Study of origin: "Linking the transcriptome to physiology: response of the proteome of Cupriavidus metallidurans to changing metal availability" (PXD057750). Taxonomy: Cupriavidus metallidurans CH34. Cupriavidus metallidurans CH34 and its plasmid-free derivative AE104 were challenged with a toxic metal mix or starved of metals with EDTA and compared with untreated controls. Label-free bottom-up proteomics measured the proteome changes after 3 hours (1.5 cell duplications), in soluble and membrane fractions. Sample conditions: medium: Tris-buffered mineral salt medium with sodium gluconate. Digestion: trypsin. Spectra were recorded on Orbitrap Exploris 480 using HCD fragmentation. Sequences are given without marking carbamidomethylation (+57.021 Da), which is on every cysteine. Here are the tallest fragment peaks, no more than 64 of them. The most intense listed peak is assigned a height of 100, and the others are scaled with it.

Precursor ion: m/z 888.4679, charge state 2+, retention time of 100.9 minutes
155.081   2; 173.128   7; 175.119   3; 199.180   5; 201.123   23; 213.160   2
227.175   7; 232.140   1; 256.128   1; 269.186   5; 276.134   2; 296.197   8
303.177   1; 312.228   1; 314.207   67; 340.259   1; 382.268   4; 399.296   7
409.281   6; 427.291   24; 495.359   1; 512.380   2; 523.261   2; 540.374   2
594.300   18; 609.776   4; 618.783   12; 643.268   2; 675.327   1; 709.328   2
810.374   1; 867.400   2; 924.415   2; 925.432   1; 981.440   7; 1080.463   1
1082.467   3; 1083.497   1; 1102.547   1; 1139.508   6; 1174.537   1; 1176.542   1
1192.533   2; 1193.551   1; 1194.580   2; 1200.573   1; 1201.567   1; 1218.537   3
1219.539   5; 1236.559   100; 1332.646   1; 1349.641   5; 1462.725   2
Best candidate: SLLLIPGTGGGTDAGYAGR
Est. probability: 0.99
Calculated mass: 1774.9214 Da
Error: -0.1 ppm
Bonds covered: 15 of 18
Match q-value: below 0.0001
Protein: Glutamate carboxypeptidase, metallopeptidase (Rmet_4870, Q1LDP4)
Taxon: Cupriavidus metallidurans
Neutral mass: 1774.921 Da
Annotated peaks: 175.119 y1; 232.140 y2; 303.177 y3; 523.261 y5; 594.300 y6; 709.328 y7; 810.374 y8; 867.400 y9; 924.415 y10; 981.440 y11; 1139.508 y13; 1236.559 y14; 618.783 y14++; 1349.641 y15; 675.327 y15++; 1462.725 y16; 201.123 b2; 314.207 b3; 427.291 b4; 540.374 b5; 1219.539 y14-NH3; 609.776 y14-H2O++; 296.197 b3-H2O; 409.281 b4-H2O; 173.128 a2; 399.296 a4; 512.380 a5; 155.081 int. PG; 199.180 int. LL-CO; 227.175 int. LL; 256.128 int. PGT; 340.259 int. LLL